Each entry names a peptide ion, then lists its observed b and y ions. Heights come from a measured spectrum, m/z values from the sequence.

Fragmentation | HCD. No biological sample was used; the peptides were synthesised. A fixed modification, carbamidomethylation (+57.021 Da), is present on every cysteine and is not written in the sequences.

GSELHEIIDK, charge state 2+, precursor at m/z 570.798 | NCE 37
145.061   2200 b2,
147.113   6802 y1,
262.140   10000 y2,
274.103   3101 b3,
375.224   2800 y3,
377.708   3999 y6++,
387.187   400 b4,
434.250   1801 y7++,
488.308   2400 y4,
498.772   500 y8++,
524.246   2500 b5,
542.288   1000 y9++,
617.350   2700 y5,
653.289   5698 b6,
754.409   3999 y6,
766.373   3301 b7,
867.493   1100 y7,
879.457   700 b8,
994.484   500 b9,
996.536   300 y8

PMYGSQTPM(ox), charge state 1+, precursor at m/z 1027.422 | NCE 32
166.053   800 y1,
229.101   3601 b2,
263.106   10000 y2,
364.154   2600 y3,
392.164   3101 b3,
449.185   1801 b4,
492.212   700 y4,
536.217   1801 b5,
579.244   400 y5,
664.276   2700 b6,
765.324   3899 b7,
799.329   400 y7

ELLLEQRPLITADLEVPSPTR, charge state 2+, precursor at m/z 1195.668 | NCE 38
175.119   3601 y1,
243.134   6201 b2,
356.218   2100 b3,
373.219   1300 y3,
469.302   700 b4,
557.304   3301 y5,
656.373   8101 y6,
882.504   2200 b7,
896.999   2500 y16++,
898.499   10000 y8,
1084.563   900 y10,
1131.147   800 y20++,
1185.611   1300 y11,
1205.725   900 b10,
1298.695   1000 y12,
1492.837   5801 b13,
1508.832   6899 y14,
1605.921   600 b14,
1734.964   2000 b15,
1834.032   800 b16

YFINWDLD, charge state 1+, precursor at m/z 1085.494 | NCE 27
247.129   900 y2,
311.139   10000 b2,
424.223   3101 b3,
538.266   6299 b4,
548.235   2300 y4,
662.278   2200 y5,
724.345   4299 b5,
839.372   6299 b6,
952.456   1899 b7

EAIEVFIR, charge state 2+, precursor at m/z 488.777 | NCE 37
175.119   5400 y1,
201.087   3301 b2,
288.203   1801 y2,
314.171   400 b3,
435.271   6499 y3,
534.340   8501 y4,
663.382   10000 y5,
776.466   2600 y6,
847.504   500 y7

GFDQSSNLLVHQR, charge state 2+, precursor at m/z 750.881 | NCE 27
175.119   2300 y1,
205.097   1400 b2,
303.178   3501 y2,
320.124   2100 b3,
440.236   10000 y3,
448.183   600 b4,
483.778   200 y8++,
527.294   400 y9++,
535.215   700 b5,
539.305   5498 y4,
591.323   1700 y10++,
622.247   200 b6,
648.836   2900 y11++,
652.389   4600 y5,
722.371   400 y12++,
736.290   200 b7,
765.473   1899 y6,
849.374   1100 b8,
879.516   2200 y7,
962.458   800 b9,
966.548   4099 y8,
1053.580   4700 y9,
1061.526   800 b10,
1181.639   700 y10,
1198.585   1100 b11,
1296.666   600 y11,
1326.644   600 b12

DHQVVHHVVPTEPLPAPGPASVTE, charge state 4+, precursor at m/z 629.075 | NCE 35
148.060   10000 y1,
249.108   8599 y2,
253.093   1899 b2,
381.152   1200 b3,
427.207   1500 b7++,
476.741   2100 b8++,
480.220   1000 b4,
526.275   3401 b9++,
579.289   1700 b5,
625.325   1100 b11++,
689.847   6401 b12++,
716.347   1600 b6,
738.373   1600 b13++,
757.373   3101 y8,
794.915   2500 b14++,
853.406   1300 b7,
878.960   1300 b16++,
925.463   1899 y10,
952.475   1700 b8,
1051.543   5400 b9,
1378.686   600 b12

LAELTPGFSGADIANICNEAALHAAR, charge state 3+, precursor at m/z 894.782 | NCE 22
185.128   460 b2,
314.171   1035 b3,
427.255   690 b4,
528.303   2184 b5,
883.934   230 y17++,
927.450   460 y18++,
1000.984   115 y19++,
1029.495   345 y20++,
1078.021   10000 y21++,
1112.527   115 y10,
1128.545   1724 y22++,
1185.087   345 y23++,
1249.608   115 y24++

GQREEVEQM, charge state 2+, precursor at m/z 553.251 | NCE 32
150.058   3899 y1,
186.087   300 b2,
278.117   1500 y2,
300.640   100 b5++,
342.188   700 b3,
350.175   300 b6++,
414.696   400 b7++,
471.231   700 b4,
600.274   8501 b5,
699.342   7402 b6,
828.385   10000 b7,
920.414   300 y7,
956.443   2300 b8

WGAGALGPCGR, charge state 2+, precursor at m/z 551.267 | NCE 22
244.108   2380 b2,
315.145   2380 b3,
372.167   476 b4,
429.716   952 y9++,
443.204   2380 b5,
489.224   2380 y4,
546.245   10000 y5,
556.288   3333 b6,
613.309   476 b7,
659.329   5239 y6,
730.366   1428 y7,
787.388   3809 y8,
858.425   2380 y9,
915.447   2856 y10

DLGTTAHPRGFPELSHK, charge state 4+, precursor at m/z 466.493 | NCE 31
147.113   3501 y1,
229.118   3401 b2,
284.172   2000 y2,
286.140   300 b3,
355.695   1200 y6++,
371.204   2400 y3,
435.567   1600 y11+++,
457.740   200 y8++,
459.246   800 y12+++,
484.288   1700 y4,
492.928   2200 y13+++,
526.611   1801 y14+++,
535.791   900 y9++,
545.618   5000 y15+++,
584.317   10000 y10++,
613.330   300 y5,
652.847   6899 y11++,
688.365   5098 y12++,
710.383   1600 y6,
738.889   7100 y13++,
789.413   300 y14++,
914.473   200 y8,
1167.627   300 y10

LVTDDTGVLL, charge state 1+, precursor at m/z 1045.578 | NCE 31
213.160   3601 b2,
245.186   1801 y2,
314.207   1700 b3,
429.234   1700 b4,
544.261   2300 b5,
645.309   1700 b6,
702.330   10000 b7,
801.399   4500 b8,
914.483   1100 b9

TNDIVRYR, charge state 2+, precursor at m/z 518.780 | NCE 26
175.119   2400 y1,
216.098   1500 b2,
331.125   1801 b3,
338.182   900 y2,
353.722   10000 y5++,
411.235   1300 y6++,
444.209   700 b4,
468.257   1000 y7++,
494.283   200 y3,
593.352   600 y4,
699.378   1100 b6,
821.463   300 y6,
862.442   2000 b7

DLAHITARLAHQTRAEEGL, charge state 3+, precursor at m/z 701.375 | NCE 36
132.102   700 y1,
189.123   500 y2,
229.118   2800 b2,
300.155   400 b3,
437.214   2100 b4,
439.746   300 b8++,
496.288   200 b9++,
520.760   400 y9++,
531.806   200 b10++,
550.298   400 b5,
651.346   300 b6,
674.347   400 y6,
690.871   200 y12++,
726.389   800 y13++,
775.394   800 y7,
776.913   9199 y14++,
833.455   10000 y15++,
892.979   300 b16++,
901.985   3601 y16++,
903.453   1000 y8,
937.503   2500 y17++,
1040.512   500 y9,
1111.549   400 y10,
1224.633   200 y11